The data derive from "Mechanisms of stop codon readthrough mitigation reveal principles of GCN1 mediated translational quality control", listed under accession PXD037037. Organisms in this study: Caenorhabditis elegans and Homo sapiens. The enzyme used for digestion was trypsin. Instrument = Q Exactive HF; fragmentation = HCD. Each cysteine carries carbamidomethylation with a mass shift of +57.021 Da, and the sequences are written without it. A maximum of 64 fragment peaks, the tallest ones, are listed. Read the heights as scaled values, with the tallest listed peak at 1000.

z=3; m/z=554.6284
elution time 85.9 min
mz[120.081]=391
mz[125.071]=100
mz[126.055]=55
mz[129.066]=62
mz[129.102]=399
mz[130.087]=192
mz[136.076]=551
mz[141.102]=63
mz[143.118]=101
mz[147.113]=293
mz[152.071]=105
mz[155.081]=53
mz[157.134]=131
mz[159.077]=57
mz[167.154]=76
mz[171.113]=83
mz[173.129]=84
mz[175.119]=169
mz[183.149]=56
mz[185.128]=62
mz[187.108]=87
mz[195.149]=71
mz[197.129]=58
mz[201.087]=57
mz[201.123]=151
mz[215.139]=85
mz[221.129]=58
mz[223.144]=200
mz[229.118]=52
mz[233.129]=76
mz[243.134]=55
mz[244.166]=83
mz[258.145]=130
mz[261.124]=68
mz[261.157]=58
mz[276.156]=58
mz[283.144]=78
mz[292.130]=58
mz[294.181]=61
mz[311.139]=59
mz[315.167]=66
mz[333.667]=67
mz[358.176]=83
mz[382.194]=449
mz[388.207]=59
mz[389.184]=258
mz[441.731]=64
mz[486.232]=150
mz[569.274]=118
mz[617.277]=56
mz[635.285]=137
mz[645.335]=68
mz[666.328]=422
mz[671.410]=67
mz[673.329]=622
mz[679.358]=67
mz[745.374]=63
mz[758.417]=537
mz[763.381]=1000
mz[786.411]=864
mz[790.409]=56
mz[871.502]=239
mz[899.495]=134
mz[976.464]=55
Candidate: ARAETSGLIPPYQMK
Reliability: probable, 90%
Could also be: none in contention
Formula: C73H120N20O22S; Calculated monoisotopic mass: 1660.8607 Da; Error: +1.6 ppm; Cleavages seen: 6 of 14; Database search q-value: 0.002; Measured neutral mass: 1660.863 Da; Order taken from the database: A1-G7, Y12-M14
Assigned peaks: 763.381 [y(6)], 786.411 [b(8)], 673.329 [b(7)], 136.076 [Imm-Y], 758.417 [a(8)], 382.194 [y(6)++], 666.328 [y(5)], 129.102 [y(1)-H2O], 147.113 [y(1)], 389.184 [y(3)-NH3], 871.502 [a(9)], 130.087 [y(1)-NH3], 486.232 [int PPYQ], 899.495 [b(9)], 258.145 [int SGL], 569.274 [y(4)], 143.118 [int GL-CO], 171.113 [int GL], 358.176 [int PPY], 645.335 [a(7)], 261.124 [y(2)-NH3], 333.667 [y(5)++], 292.130 [int YQ], 201.087 [int AE], 617.277 [int PPYQM]